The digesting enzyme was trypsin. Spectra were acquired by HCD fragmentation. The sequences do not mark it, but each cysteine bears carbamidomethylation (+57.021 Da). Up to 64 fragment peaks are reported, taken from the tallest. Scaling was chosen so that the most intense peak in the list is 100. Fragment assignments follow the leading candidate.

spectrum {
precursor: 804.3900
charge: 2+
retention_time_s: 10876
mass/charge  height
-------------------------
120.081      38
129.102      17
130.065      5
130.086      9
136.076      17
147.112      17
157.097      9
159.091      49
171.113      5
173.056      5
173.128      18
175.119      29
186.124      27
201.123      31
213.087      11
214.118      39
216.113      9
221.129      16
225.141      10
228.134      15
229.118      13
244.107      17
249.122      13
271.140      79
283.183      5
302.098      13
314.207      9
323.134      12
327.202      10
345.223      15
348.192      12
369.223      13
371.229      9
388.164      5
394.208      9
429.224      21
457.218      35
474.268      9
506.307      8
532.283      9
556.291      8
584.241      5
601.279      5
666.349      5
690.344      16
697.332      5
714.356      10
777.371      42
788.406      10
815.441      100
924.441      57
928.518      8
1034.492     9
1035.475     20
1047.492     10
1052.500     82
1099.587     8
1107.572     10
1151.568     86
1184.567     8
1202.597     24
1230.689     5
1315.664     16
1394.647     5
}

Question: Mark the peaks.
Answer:
| m/z | ion |
|---|---|
| 175.119 | y1 +R |
| 345.223 | y3 +GL |
| 474.268 | y4 +E |
| 690.344 | y6 +SE |
| 777.371 | y7 +S |
| 924.441 | y8 +F |
| 1052.500 | y9 +Q |
| 1151.568 | y10 +V |
| 214.118 | b2 +[Carbamyl]-GL |
| 271.140 | b3 +G |
| 457.218 | b4 +W |
| 556.291 | b5 +V |
| 1034.492 | y9-H2O |
| 1035.475 | y9-NH3 |
| 186.124 | a2 |
| 429.224 | a4 |
| 171.113 | int. LG |
| 216.113 | int. GW-CO |
| 228.134 | int. VQ |
| 244.107 | int. GW |
| 120.081 | immonium F |
| 159.091 | immonium W |

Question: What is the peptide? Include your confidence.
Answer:
1. [Carbamyl]-GLGWVQFSSEEGLR - 99%

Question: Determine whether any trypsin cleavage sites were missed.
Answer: There are none.

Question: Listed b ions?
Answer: b2, b3, b4 and b5.

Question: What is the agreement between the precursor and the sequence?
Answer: Calc. m/z 804.3943, error -5.3 ppm.

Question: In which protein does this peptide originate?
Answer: SRA stem-loop-interacting RNA-binding protein, mitochondrial (SLIRP, Q9GZT3), residues 61 to 74.